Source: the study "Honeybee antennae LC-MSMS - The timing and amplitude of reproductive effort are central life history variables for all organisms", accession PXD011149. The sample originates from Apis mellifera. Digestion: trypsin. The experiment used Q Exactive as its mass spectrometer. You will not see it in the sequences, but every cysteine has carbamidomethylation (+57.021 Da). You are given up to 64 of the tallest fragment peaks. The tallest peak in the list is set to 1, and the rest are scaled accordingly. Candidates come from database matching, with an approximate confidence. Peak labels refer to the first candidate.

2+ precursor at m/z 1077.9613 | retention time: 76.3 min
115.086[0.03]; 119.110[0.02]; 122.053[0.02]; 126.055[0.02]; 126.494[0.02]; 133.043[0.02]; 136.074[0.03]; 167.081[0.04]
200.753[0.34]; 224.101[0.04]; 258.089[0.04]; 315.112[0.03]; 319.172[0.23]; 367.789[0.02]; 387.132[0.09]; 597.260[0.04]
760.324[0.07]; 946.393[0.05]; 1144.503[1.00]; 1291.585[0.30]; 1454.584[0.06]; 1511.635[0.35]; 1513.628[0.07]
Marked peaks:
- 319.172: y3
- 597.260: y5
- 760.324: y6
- 1144.503: y9
- 258.089: internal PC
- 315.112: internal GPC
- 387.132: internal PCE
- 133.043: imm C(cam)
- 136.074: imm Y
First choice: ISGPCEGYFPTWYYDSGR
Chance of being right: 90%
PTMs: only the fixed ones; Error: -3.4 ppm; Cleavages seen: 4 of 17; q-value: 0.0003; Source protein: Papilin isoform X2 (LOC413021, A0A7M7GU10); Taxon: Apis mellifera; Order not shown by the fragments: I1-F9, P10-W12, Y14-D15, S16-R18